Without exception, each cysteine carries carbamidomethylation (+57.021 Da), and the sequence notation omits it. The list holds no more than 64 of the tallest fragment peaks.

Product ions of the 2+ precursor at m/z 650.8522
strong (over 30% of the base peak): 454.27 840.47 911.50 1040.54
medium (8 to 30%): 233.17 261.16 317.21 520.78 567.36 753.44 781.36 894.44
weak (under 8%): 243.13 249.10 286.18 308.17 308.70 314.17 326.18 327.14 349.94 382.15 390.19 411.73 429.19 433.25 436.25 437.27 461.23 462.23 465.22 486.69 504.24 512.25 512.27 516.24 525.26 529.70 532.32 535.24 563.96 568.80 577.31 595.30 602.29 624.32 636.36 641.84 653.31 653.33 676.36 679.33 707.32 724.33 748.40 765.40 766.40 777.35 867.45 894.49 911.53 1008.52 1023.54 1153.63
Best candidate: FLEASWLHGLK (99%)
Chemical formula: C63H93N15O15
Theoretical neutral mass: 1299.6976 Da
Share of listed intensity explained: 67%
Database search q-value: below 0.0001
Species: Bos taurus
Observed mass: 1299.690 Da
Residues the ladder does not order: G9-K11
Peaks accounted for: 317.21 [y3], 454.27 [y4], 567.36 [y5], 753.44 [y6], 840.47 [y7], 911.50 [y8], 1040.54 [y9], 520.78 [y9(2+)], 1153.63 [y10], 577.31 [y10(2+)], 261.16 [b2], 461.23 [b4], 411.73 [y7-H2O(2+)], 512.27 [y9-NH3(2+)], 512.25 [b9-H2O(2+)], 568.80 [b10-H2O(2+)], 233.17 [a2], 641.84 [parent-H2O(2+)], 243.13 [LE internal], 314.17 [LEA internal]

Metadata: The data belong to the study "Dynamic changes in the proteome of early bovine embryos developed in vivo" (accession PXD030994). Taxon: Bos taurus. Sample conditions: strain: Holstein (donor dams); material: pooled embryos; setting: developed in vivo; time: 8-12 cell stage. Protease: trypsin. Spectra were acquired on timsTOF Pro.